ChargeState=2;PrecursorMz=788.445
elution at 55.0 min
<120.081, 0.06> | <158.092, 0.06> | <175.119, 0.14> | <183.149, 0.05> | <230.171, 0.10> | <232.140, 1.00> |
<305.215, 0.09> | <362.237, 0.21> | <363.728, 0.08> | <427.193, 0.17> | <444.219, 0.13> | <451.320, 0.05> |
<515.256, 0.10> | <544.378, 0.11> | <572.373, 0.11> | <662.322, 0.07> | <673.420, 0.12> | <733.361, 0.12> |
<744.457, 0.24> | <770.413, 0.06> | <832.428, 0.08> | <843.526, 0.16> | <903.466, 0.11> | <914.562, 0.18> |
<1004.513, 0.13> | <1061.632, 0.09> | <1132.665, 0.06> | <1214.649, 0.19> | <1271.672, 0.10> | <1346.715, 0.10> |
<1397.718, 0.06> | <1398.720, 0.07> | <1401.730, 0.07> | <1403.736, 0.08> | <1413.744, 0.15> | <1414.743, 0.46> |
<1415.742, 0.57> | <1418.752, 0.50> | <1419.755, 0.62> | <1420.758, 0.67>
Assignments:
175.119  y(1)
232.140  y(2)
444.219  y(4)
515.256  y(5)
662.322  y(6)
733.361  y(7)
832.428  y(8)
903.466  y(9)
1004.513  y(10)
1214.649  y(12)
362.237  b(1)
572.373  b(3)
673.420  b(4)
744.457  b(5)
843.526  b(6)
914.562  b(7)
1061.632  b(8)
1132.665  b(9)
158.092  y(1)-NH3
427.193  y(4)-NH3
544.378  a(3)
120.081  imm(F)
305.215  tag ion
Sequence: (+304.21)-GPITAVAFAPDGR
Probability: 0.99
Lower-ranked matches: none found
Elemental formula: C65[13C]7H115N17[15N]2O20 | Calculated mass: 1574.8741 Da | Explained intensity: 49% | Backbone bonds with an ion: 10 of 12 | Measured neutral mass: 1574.875 Da | Residues whose order the peaks leave open: P2-I3, P10-D11

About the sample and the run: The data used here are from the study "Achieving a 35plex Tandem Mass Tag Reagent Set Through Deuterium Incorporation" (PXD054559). Taxon: Homo sapiens. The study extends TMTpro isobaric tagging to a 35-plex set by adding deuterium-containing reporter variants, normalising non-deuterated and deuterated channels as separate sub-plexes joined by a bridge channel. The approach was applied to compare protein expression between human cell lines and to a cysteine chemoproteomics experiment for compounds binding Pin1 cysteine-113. Conditions of this sample: material: cells. Protein digestion was performed with trypsin. Fragmentation method: HCD.